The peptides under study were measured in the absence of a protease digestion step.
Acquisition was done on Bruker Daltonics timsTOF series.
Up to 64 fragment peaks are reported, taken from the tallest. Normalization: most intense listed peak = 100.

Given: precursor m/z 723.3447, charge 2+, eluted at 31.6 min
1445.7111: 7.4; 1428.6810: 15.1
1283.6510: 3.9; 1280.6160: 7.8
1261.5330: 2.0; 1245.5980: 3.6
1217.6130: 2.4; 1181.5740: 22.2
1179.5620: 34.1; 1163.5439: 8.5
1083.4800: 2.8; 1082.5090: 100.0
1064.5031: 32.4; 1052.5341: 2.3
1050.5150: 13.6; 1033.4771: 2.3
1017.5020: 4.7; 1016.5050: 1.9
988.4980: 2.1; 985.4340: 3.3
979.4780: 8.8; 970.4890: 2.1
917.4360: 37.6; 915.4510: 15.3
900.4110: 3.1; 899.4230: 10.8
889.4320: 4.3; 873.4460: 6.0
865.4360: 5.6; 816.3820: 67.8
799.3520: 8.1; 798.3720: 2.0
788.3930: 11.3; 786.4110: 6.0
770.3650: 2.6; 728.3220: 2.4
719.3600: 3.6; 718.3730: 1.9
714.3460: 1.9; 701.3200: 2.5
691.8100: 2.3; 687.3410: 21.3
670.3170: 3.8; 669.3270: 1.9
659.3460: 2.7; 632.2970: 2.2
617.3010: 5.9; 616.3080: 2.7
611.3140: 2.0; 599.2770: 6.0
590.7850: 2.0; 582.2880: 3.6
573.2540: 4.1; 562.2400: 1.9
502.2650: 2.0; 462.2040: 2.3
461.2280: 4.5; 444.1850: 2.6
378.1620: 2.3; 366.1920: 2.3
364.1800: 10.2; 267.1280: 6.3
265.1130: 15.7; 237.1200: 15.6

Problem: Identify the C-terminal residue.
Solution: Phenylalanine (F)

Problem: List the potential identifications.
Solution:
  TYVPKEFNAETF (high, 99%)

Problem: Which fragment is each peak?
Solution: 237.12: a2, 265.11: b2, 267.13: y2, 364.18: b3, 378.16: y3-H2O, 461.23: b4, 502.27: internal-PKEF, 582.29: y10-H2O++, 616.31: internal-PKEFN, 632.30: b11-NH3++, 687.34: internal-PKEFNA, 701.32: b6-NH3, 714.35: parent-H2O++, 718.37: b6, 728.32: y6, 865.44: b7, 979.48: b8, 985.43: y8, 1033.48: b9-NH3, 1050.52: b9, 1064.50: y9-H2O, 1082.51: y9, 1163.54: y10-H2O, 1179.56: b10, 1181.57: y10, 1280.62: b11

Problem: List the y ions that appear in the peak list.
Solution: y2, y6, y8, y9 and y10.